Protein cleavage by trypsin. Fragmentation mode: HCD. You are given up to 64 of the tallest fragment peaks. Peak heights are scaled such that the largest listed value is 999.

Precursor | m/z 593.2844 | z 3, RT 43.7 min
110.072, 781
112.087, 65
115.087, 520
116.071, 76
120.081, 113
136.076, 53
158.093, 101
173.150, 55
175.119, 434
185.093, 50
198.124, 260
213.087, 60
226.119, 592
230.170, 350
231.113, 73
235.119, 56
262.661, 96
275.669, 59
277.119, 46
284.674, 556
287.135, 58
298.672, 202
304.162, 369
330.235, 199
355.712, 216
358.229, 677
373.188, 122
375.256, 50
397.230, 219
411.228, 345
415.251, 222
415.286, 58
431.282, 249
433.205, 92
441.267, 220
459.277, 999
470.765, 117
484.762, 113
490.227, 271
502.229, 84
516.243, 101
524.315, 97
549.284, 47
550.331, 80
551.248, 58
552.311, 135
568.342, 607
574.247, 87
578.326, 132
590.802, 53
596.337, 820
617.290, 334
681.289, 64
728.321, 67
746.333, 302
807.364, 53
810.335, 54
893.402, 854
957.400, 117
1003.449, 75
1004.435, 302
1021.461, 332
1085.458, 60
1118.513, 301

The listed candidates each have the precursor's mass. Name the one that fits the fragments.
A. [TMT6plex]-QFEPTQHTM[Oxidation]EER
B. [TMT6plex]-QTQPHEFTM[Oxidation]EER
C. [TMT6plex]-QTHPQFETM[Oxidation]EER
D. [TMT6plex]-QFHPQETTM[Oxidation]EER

Choice C, [TMT6plex]-QTHPQFETM[Oxidation]EER. Matched b and y ion counts: 6 for A, 9 for B, 14 for C and 6 for D.

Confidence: near certain, 99%
What each peak is: 459.277 is b2, 893.402 is y7-CH4SO, 596.337 is b3, 110.072 is H immonium, 358.229 is b1, 568.342 is a3, 226.119 is internal-PQ, 175.119 is y1, 304.162 is y2, 230.170 is cleaved tag, 411.228 is b5++, 617.290 is y5-CH4SO, 1021.461 is y8-CH4SO, 746.333 is y6-CH4SO, 1118.513 is y9-CH4SO, 198.124 is internal-PQ-CO, 431.282 is a2, 441.267 is b2-H2O, 298.672 is b3++, 330.235 is a1, 578.326 is b3-H2O, 373.188 is internal-PQF, 957.400 is y7, 484.762 is b6++, 120.081 is F immonium, 158.093 is y1-NH3, 516.243 is y4-CH4SO, 433.205 is y3, 502.229 is internal-PQFE, 112.087 is R-NH3 immonium, 681.289 is y5, 1085.458 is y8, 287.135 is y2-NH3, 235.119 is internal-HP, 810.335 is y6, 590.802 is b8-H2O++, 549.284 is b7++, 277.119 is internal-FE